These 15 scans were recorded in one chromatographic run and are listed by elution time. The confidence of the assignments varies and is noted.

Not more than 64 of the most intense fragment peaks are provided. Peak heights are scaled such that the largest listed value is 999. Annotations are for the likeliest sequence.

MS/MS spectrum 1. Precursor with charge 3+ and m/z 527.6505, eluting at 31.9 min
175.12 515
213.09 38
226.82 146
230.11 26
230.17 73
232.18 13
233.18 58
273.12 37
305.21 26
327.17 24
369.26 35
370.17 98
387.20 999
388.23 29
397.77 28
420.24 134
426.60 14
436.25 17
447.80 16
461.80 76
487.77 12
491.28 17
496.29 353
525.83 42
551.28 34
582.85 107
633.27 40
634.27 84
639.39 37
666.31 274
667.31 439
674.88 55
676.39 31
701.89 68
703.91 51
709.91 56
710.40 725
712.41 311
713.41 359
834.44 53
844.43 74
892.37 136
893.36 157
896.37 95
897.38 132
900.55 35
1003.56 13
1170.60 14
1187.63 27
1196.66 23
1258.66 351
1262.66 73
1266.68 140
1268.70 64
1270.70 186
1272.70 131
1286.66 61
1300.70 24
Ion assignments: 175.12 = y1 +R | 844.43 = y7 | 369.26 = b1++ +[+304.2071]-K[+304.2071] | 397.77 = b2++ +G | 461.80 = b3++ +Q | 525.83 = b4++ +Q | 582.85 = b5++ +N | 639.39 = b6++ +L | 703.91 = b7++ +E | 305.21 = tag ion
Sequences that fit:
* [+304.2071]-K[+304.2071]GQQNLER [0.90]
Formula: C55[13C]14H119N17[15N]4O20
Monoisotopic mass: 1579.9291 Da
Bonds covered: 7 of 7
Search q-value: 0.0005

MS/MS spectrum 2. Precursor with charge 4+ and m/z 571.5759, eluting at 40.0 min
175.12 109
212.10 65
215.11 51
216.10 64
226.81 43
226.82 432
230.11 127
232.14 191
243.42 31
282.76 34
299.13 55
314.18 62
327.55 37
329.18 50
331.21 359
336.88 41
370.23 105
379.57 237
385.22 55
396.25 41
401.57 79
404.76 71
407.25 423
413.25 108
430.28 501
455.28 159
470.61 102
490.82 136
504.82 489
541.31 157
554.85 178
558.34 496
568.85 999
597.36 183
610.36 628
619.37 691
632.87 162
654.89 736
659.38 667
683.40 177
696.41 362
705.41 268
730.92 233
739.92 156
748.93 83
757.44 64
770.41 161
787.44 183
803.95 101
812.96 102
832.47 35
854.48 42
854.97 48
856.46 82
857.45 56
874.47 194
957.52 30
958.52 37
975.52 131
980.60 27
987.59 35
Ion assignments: 175.12 = y1 +R | 232.14 = y2 +G | 331.21 = y3 +V | 430.28 = y4 +V | 558.34 = y5 +Q | 659.38 = y6 +T | 787.44 = y7 +Q | 874.47 = y8 +S | 975.52 = y9 +T | 404.76 = b4++ | 455.28 = b5++ +T | 504.82 = b6++ +V | 336.88 = b6+++ | 568.85 = b7++ +Q | 379.57 = b7+++ | 619.37 = b8++ +T | 413.25 = b8+++ | 654.89 = b9++ +A | 705.41 = b10++ +T | 470.61 = b10+++ | 748.93 = b11++ +S | 812.96 = b12++ +Q | 215.11 = y2-NH3 | 314.18 = y3-NH3 | 541.31 = y5-NH3 | 770.41 = y7-NH3 | 385.22 = y7-H2O++ | 856.46 = y8-H2O | 857.45 = y8-NH3 | 396.25 = b4-NH3++ | 610.36 = b8-H2O++ | 696.41 = b10-H2O++ | 739.92 = b11-H2O++ | 803.95 = b12-H2O++ | 854.48 = b13-H2O++ | 854.97 = b13-NH3++ | 212.10 = internal QT-H2O | 216.10 = internal SQ | 230.11 = internal QT | 329.18 = internal TVQ
Sequences that fit:
* [+304.2071]-LRPHTVQTATSQTQVVGR [0.99]
Formula: C91[13C]7H168N30[15N]2O30
Monoisotopic mass: 2282.2780 Da
Bonds covered: 14 of 17
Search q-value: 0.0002

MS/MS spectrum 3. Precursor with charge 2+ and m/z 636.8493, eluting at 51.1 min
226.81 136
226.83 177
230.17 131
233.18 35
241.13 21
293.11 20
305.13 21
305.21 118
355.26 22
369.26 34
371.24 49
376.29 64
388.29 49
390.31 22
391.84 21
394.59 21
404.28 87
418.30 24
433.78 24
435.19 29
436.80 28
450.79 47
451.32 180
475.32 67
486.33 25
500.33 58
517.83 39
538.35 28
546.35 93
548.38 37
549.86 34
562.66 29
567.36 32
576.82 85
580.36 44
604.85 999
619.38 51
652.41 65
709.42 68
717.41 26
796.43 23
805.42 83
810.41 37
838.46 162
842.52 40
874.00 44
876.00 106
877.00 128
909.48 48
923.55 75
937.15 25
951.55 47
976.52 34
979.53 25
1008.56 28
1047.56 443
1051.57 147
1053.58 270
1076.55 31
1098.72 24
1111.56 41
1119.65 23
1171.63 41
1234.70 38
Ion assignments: 404.28 = b1 +[+304.2071]-V | 475.32 = b2 +A | 546.35 = b3 +A | 709.42 = b4 +Y | 838.46 = b5 +E | 951.55 = b6 +I | 305.13 = y2-NH3 | 371.24 = y3-CH4SO | 805.42 = y7-CH4SO | 376.29 = a1 | 923.55 = a6 | 604.85 = parent-CH4SO++ | 305.21 = tag ion
Sequences that fit:
* [+304.2071]-VAAYEIM[+15.9949]R [0.90]
Formula: C50[13C]7H94N12[15N]2O16S
Monoisotopic mass: 1271.6868 Da
Bonds covered: 6 of 7
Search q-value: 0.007
Looks chimeric with: [+304.2071]-K[+304.2071]YVVDDEK[+304.2071], charge 3, m/z 636.71; its peaks: 451.32 = y1 | 580.36 = y2 | 810.41 = y4 | 909.48 = y5 | 1008.56 = y6 | 1098.72 = b4

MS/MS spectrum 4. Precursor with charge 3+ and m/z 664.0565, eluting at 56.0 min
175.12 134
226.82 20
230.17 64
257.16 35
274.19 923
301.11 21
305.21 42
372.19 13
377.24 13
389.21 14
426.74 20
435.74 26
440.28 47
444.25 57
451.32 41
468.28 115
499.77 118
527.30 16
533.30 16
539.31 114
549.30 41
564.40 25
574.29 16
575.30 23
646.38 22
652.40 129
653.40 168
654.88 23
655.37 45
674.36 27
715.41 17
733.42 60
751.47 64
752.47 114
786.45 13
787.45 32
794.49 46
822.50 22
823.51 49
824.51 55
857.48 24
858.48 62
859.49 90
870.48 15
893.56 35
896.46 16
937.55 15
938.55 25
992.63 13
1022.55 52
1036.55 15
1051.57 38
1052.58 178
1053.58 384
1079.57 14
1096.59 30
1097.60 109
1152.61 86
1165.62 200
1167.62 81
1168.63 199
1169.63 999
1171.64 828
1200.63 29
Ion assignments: 451.32 = y1 +K[+304.2071] | 564.40 = y2 +I | 794.49 = y4 +TE | 893.56 = y5 +V | 992.63 = y6 +V | 533.30 = b2 +[+304.2071]-NN | 646.38 = b3 +L | 733.42 = b4 +S | 870.48 = b5 +H | 435.74 = b5++ | 499.77 = b6++ +Q | 1097.60 = b7 +V | 549.30 = b7++ | 715.41 = b4-H2O | 426.74 = b5-H2O++ | 305.21 = tag ion
Sequences that fit:
* [+304.2071]-NNLSHQVVTEIK[+304.2071] [0.90]
Formula: C75[13C]14H150N20[15N]4O26
Monoisotopic mass: 1989.1504 Da
Bonds covered: 9 of 11
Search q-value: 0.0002
Looks chimeric with: [+304.2071]-YAIVANDVR, charge 2, m/z 662.88; its peaks: 175.12 = y1 | 274.19 = y2 | 389.21 = y3 | 539.31 = b2 | 574.29 = y5 | 652.40 = b3 | 751.47 = b4 | 786.45 = y7 | 822.50 = b5 | 857.48 = y8 | 1051.57 = b7

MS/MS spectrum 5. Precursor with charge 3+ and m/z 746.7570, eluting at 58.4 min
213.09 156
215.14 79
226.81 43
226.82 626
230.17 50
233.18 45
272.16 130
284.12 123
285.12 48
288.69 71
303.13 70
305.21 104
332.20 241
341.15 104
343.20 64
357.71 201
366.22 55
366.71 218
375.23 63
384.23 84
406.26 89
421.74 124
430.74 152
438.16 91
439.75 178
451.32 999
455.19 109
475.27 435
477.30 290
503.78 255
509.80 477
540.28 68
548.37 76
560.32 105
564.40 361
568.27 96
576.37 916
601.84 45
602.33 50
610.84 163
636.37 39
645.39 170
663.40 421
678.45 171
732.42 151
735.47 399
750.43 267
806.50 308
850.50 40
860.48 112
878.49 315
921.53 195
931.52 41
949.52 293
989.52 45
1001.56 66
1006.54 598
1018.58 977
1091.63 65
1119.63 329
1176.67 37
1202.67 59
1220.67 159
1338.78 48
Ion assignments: 451.32 = y1 +K[+304.2071] | 564.40 = y2 +I | 678.45 = y3 +N | 735.47 = y4 +G | 806.50 = y5 +A | 921.53 = y6 +D | 1018.58 = y7 +P | 509.80 = y7++ | 560.32 = y8++ +T | 406.26 = b1 +[+304.2071]-T | 477.30 = b2 +A | 576.37 = b3 +V | 663.40 = b4 +S | 750.43 = b5 +S | 878.49 = b6 +Q | 949.52 = b7 +A | 1006.54 = b8 +G | 1119.63 = b9 +L | 1220.67 = b10 +T | 1001.56 = y7-NH3 | 636.37 = y10-H2O++ | 645.39 = b4-H2O | 732.42 = b5-H2O | 860.48 = b6-H2O | 931.52 = b7-H2O | 989.52 = b8-NH3 | 1202.67 = b10-H2O | 548.37 = a3 | 850.50 = a6 | 1091.63 = a9 | 213.09 = internal PD | 215.14 = internal LT | 272.16 = internal GLT | 284.12 = internal PDA | 285.12 = internal SSQ-H2O | 303.13 = internal SSQ | 341.15 = internal PDAG | 343.20 = internal AGLT | 455.19 = internal PDAGN | 568.27 = internal PDAGNI | 305.21 = tag ion
Sequences that fit:
* [+304.2071]-TAVSSQAGLTPDAGNIK[+304.2071] [0.99]
Formula: C84[13C]14H166N22[15N]4O32
Monoisotopic mass: 2237.2513 Da
Bonds covered: 16 of 16
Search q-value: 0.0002

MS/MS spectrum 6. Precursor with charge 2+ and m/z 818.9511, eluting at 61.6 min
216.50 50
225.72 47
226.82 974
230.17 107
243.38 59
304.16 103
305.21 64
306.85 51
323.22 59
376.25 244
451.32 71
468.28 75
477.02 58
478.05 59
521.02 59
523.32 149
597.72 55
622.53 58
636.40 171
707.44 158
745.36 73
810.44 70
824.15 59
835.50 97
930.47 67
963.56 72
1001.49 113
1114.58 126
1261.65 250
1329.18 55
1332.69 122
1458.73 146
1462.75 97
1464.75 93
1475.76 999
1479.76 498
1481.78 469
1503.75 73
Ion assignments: 304.16 = y2 +ER | 930.47 = y7 | 1001.49 = y8 +A | 1114.58 = y9 +L | 1261.65 = y10 +F | 376.25 = b1 +[+304.2071]-A | 523.32 = b2 +F | 636.40 = b3 +L | 707.44 = b4 +A | 835.50 = b5 +Q | 963.56 = b6 +Q | 810.44 = parent-NH3++ | 305.21 = tag ion
Sequences that fit:
* [+304.2071]-AFLAQQQLEER [0.99]
Formula: C66[13C]7H118N18[15N]2O22
Monoisotopic mass: 1635.8905 Da
Bonds covered: 7 of 10
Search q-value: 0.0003

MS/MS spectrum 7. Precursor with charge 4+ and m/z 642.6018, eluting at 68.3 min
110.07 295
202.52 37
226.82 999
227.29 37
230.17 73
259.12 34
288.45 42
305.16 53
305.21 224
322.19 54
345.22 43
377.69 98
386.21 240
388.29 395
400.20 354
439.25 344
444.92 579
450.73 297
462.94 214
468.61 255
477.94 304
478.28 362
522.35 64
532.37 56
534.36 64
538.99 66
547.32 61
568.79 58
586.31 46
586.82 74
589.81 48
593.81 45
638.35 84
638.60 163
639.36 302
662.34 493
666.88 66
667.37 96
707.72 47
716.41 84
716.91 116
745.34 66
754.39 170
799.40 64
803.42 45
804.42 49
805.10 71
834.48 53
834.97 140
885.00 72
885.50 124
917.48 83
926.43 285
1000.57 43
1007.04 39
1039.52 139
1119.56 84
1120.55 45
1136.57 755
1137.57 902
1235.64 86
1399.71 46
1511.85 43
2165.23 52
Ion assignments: 322.19 = y2 +FR | 639.36 = y5 +AFV | 754.39 = y6 +D | 377.69 = y6++ | 926.43 = y8 +GD | 1039.52 = y9 +L | 1136.57 = y10 +P | 568.79 = y10++ | 1235.64 = y11 +V | 834.48 = y12++ +K[+304.2071] | 885.00 = y13++ +T | 547.32 = b2 +[+304.2071]-QN | 662.34 = b3 +D | 799.40 = b4 +H | 400.20 = b4++ | 450.73 = b5++ +T | 666.88 = b6++ +K[+304.2071] | 444.92 = b6+++ | 716.41 = b7++ +V | 477.94 = b7+++ | 305.16 = y2-NH3 | 1511.85 = b8-NH3 | 638.35 = parent-NH3++++ | 532.37 = internal K[+304.2071]V | 534.36 = internal TK[+304.2071] | 110.07 = imm H | 305.21 = tag ion | 478.28 = b7+++ M+1 | 638.60 = parent-NH3++++ M+1 | 716.91 = b7++ M+1 | 885.50 = y13++ M+1 | 1137.57 = y10 M+1
Sequences that fit:
* [+304.2071]-QNDHTK[+304.2071]VPLGDDAFVFR [0.99]
Formula: C103[13C]14H181N27[15N]4O33
Monoisotopic mass: 2566.3789 Da
Bonds covered: 11 of 16
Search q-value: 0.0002

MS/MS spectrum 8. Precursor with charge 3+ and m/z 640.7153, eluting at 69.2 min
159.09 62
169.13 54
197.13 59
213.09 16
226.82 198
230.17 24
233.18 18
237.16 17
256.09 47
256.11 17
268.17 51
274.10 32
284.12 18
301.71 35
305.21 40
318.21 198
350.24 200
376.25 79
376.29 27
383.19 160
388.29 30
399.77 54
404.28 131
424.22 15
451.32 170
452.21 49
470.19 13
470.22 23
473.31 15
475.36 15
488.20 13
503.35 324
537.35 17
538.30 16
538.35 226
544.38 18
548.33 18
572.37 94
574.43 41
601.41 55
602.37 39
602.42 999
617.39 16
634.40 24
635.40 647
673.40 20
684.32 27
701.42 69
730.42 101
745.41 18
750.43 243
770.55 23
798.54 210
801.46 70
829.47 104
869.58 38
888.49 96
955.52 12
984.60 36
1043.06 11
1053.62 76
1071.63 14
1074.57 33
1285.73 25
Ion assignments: 451.32 = y1 +K[+304.2071] | 538.35 = y2 +S | 635.40 = y3 +P | 318.21 = y3++ | 750.43 = y4 +D | 404.28 = b1 +[+304.2071]-V | 503.35 = b2 +V | 602.42 = b3 +V | 798.54 = b5 +PV | 869.58 = b6 +A | 984.60 = b7 +D | 1071.63 = b8 +S | 1285.73 = b10 +VD | 617.39 = y3-H2O | 1053.62 = b8-H2O | 376.29 = a1 | 475.36 = a2 | 574.43 = a3 | 770.55 = a5 | 169.13 = internal VP-CO | 197.13 = internal VP | 213.09 = internal DP | 256.09 = internal ADS-H2O | 268.17 = internal PVA | 274.10 = internal ADS | 383.19 = internal PVAD | 470.22 = internal PVADS | 305.21 = tag ion
Sequences that fit:
* [+304.2071]-VVVPVADSVDPSK[+304.2071] [0.99]
Formula: C74[13C]14H148N16[15N]4O26
Monoisotopic mass: 1919.1225 Da
Bonds covered: 11 of 12
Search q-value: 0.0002

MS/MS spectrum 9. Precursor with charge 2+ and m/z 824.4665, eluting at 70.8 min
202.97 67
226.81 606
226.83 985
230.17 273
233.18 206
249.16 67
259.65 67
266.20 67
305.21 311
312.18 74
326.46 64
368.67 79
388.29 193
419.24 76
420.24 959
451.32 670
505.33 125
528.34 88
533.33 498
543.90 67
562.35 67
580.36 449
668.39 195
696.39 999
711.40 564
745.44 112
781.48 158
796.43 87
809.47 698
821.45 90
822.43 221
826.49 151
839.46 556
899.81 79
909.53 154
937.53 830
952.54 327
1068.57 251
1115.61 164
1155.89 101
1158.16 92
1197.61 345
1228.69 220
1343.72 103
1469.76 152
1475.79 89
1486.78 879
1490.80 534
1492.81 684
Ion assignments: 451.32 = y1 +K[+304.2071] | 580.36 = y2 +E | 711.40 = y3 +M | 839.46 = y4 +Q | 952.54 = y5 +L | 1115.61 = y6 +Y | 1228.69 = y7 +L | 420.24 = b1 +[+304.2071]-D | 533.33 = b2 +L | 696.39 = b3 +Y | 809.47 = b4 +L | 937.53 = b5 +Q | 1068.57 = b6 +M | 1197.61 = b7 +E | 562.35 = y2-H2O | 821.45 = y4-H2O | 822.43 = y4-NH3 | 505.33 = a2 | 668.39 = a3 | 781.48 = a4 | 909.53 = a5 | 305.21 = tag ion
Sequences that fit:
* [+304.2071]-DLYLQMEK[+304.2071] [0.99]
Formula: C62[13C]14H124N12[15N]4O21S
Monoisotopic mass: 1646.9199 Da
Bonds covered: 7 of 7
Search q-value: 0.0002

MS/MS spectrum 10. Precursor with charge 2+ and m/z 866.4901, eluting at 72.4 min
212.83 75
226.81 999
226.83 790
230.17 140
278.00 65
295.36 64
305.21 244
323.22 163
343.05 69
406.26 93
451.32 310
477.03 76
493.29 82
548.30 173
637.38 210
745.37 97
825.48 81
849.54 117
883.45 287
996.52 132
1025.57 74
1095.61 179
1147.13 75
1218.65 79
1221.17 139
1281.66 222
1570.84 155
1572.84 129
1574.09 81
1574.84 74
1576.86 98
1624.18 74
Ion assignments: 451.32 = y1 +K[+304.2071] | 637.38 = y3 +AD | 849.54 = y5 +LV | 406.26 = b1 +[+304.2071]-T | 493.29 = b2 +S | 883.45 = b5 +FQD | 996.52 = b6 +L | 1281.66 = b9 +VAD | 305.21 = tag ion
Sequences that fit:
* [+304.2071]-TSFQDLVADK[+304.2071] [0.99]
Formula: C65[13C]14H128N14[15N]4O24
Monoisotopic mass: 1730.9700 Da
Bonds covered: 6 of 9
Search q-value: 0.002

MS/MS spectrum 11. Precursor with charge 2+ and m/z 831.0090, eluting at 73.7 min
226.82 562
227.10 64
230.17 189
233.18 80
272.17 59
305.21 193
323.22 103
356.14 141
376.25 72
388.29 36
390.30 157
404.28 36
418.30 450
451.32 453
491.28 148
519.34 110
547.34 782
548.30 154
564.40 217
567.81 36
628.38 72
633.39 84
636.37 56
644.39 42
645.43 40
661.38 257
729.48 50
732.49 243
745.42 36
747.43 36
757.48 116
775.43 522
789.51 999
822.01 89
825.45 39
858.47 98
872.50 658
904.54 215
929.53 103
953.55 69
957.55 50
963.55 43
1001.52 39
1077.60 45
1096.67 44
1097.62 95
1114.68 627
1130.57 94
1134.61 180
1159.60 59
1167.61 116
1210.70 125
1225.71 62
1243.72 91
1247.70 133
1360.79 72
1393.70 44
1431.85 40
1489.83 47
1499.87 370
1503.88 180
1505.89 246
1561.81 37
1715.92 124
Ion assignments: 451.32 = y1 +K[+304.2071] | 564.40 = y2 +L | 732.49 = y4 +PA | 789.51 = y5 +G | 904.54 = y6 +D | 1114.68 = y8 +PL | 1243.72 = y9 +E | 418.30 = b1 +[+304.2071]-L | 547.34 = b2 +E | 644.39 = b3 +P | 757.48 = b4 +L | 872.50 = b5 +D | 929.53 = b6 +G | 1097.62 = b8 +PA | 1210.70 = b9 +L | 1096.67 = y8-H2O | 1225.71 = y9-H2O | 390.30 = a1 | 519.34 = a2 | 729.48 = a4 | 822.01 = parent-H2O++ | 227.10 = internal EP | 305.21 = tag ion
Sequences that fit:
* [+304.2071]-LEPLDGPALK[+304.2071] [0.65]
* [+304.2071]-LEPLDGPAIK[+304.2071] [0.35]

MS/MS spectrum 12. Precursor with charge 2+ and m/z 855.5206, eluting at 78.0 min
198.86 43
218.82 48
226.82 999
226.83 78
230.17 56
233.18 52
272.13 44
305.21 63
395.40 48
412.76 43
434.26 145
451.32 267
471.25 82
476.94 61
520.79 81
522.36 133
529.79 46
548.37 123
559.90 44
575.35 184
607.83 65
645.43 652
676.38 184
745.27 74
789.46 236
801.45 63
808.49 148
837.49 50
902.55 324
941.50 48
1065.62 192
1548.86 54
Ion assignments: 451.32 = y1 +K[+304.2071] | 548.37 = y2 +P | 645.43 = y3 +P | 808.49 = y4 +Y | 434.26 = b1 +[+304.2071]-E | 676.38 = b3 +IE | 789.46 = b4 +I | 902.55 = b5 +L | 1065.62 = b6 +Y | 305.21 = tag ion
Sequences that fit:
* [+304.2071]-EIEILYPPK[+304.2071] [0.99]
Formula: C69[13C]14H134N12[15N]4O21
Monoisotopic mass: 1709.0261 Da
Bonds covered: 7 of 8
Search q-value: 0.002

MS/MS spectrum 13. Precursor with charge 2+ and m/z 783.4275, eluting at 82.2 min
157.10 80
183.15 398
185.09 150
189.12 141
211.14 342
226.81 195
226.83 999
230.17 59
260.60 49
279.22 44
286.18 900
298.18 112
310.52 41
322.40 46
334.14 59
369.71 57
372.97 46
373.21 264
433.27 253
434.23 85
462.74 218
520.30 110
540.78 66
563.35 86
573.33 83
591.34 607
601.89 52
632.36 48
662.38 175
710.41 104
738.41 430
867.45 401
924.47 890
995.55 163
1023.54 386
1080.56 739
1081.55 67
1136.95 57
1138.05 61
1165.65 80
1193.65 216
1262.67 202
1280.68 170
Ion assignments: 189.12 = y2 +LG | 286.18 = y3 +P | 373.21 = y4 +S | 433.27 = b1 +[+304.2071]-Q | 520.30 = b2 +S | 591.34 = b3 +A | 738.41 = b4 +F | 867.45 = b5 +E | 924.47 = b6 +G | 1023.54 = b7 +V | 1080.56 = b8 +G | 1193.65 = b9 +L | 1280.68 = b10 +S | 573.33 = b3-H2O | 1262.67 = b10-H2O | 563.35 = a3 | 710.41 = a4 | 995.55 = a7 | 1165.65 = a9 | 157.10 = internal GV | 183.15 = internal PL-CO | 185.09 = internal SP | 211.14 = internal PL | 298.18 = internal LSP | 334.14 = internal FEG
Sequences that fit:
* [+304.2071]-QSAFEGVGLSPLG [0.99]
Formula: C64[13C]7H113N15[15N]2O22
Monoisotopic mass: 1564.8422 Da
Bonds covered: 11 of 12
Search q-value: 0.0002

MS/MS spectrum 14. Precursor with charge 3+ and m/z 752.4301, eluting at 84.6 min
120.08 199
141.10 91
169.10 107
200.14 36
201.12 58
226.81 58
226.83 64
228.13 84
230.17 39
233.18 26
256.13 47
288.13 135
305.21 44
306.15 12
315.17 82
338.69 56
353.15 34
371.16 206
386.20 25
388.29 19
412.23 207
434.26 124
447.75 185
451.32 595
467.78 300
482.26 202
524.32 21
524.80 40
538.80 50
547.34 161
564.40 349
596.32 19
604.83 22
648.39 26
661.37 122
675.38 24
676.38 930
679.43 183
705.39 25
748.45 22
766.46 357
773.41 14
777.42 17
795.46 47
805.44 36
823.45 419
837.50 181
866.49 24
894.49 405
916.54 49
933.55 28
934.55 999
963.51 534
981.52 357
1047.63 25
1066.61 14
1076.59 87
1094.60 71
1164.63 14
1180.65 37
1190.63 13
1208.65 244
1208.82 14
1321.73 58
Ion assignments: 451.32 = y1 +K[+304.2071] | 564.40 = y2 +I | 679.43 = y3 +D | 766.46 = y4 +S | 837.50 = y5 +A | 934.55 = y6 +P | 467.78 = y6++ | 1047.63 = y7 +I | 524.32 = y7++ | 434.26 = b1 +[+304.2071]-E | 547.34 = b2 +I | 676.38 = b3 +E | 823.45 = b4 +F | 894.49 = b5 +A | 981.52 = b6 +S | 1094.60 = b7 +L | 1208.65 = b8 +N | 1321.73 = b9 +I | 748.45 = y4-H2O | 916.54 = y6-H2O | 805.44 = b4-H2O | 963.51 = b6-H2O | 1076.59 = b7-H2O | 1190.63 = b8-H2O | 648.39 = a3 | 795.46 = a4 | 866.49 = a5 | 1066.61 = a7 | 1180.65 = a8 | 141.10 = internal PA-CO | 169.10 = internal PA | 200.14 = internal LN-CO | 201.12 = internal SL | 228.13 = internal LN | 256.13 = internal PAS | 288.13 = internal FAS-H2O | 306.15 = internal FAS | 315.17 = internal SLN | 371.16 = internal PASD | 386.20 = internal ASLN | 120.08 = imm F | 305.21 = tag ion
Sequences that fit:
* [+304.2071]-EIEFASLNIPASDIK[+304.2071] [0.99]
Formula: C90[13C]14H169N19[15N]4O31
Monoisotopic mass: 2254.2706 Da
Bonds covered: 14 of 14
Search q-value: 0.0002

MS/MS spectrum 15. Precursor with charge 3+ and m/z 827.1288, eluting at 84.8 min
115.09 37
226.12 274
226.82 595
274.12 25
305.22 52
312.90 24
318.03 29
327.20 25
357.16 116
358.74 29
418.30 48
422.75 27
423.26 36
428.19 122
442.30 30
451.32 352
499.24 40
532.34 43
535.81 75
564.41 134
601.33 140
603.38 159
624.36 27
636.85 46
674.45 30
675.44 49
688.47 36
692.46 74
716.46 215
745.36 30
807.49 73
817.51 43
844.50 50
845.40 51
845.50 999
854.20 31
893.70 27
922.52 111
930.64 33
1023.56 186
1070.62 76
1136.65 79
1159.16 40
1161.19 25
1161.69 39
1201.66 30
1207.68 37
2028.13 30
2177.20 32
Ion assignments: 451.32 = y1 +K[+304.2071] | 564.41 = y2 +L | 692.46 = y3 +Q | 807.49 = y4 +D | 922.52 = y5 +D | 1023.56 = y6 +T | 1136.65 = y7 +L | 1207.68 = y8 +A | 418.30 = b1 +[+304.2071]-I | 532.34 = b2 +N | 603.38 = b3 +A | 716.46 = b4 +L | 845.50 = b5 +E | 1070.62 = b7 +PQ | 1201.66 = b8 +M | 674.45 = y3-H2O | 675.44 = y3-NH3 | 688.47 = a4 | 817.51 = a5 | 226.12 = internal PQ | 274.12 = internal MAA | 357.16 = internal PQM | 428.19 = internal PQMA | 499.24 = internal PQMAA | 305.22 = tag ion
Sequences that fit:
* [+304.2071]-INALEPQMAALTDDQLK[+304.2071] [0.99]
Formula: C96[13C]14H185N23[15N]4O34S
Monoisotopic mass: 2478.3649 Da
Bonds covered: 15 of 16
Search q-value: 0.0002

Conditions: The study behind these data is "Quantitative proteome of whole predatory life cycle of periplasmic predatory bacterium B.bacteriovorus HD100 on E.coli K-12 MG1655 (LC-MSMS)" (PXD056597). In terms of species, the sample is from Bdellovibrio bacteriovorus HD100. Conditions of this sample: strain: HD100 and K-12 MG1655; material: cell pellet; genotype: wild type; medium: Ca/HEPES buffer. Digest: trypsin. Recorded on Orbitrap Fusion Lumos.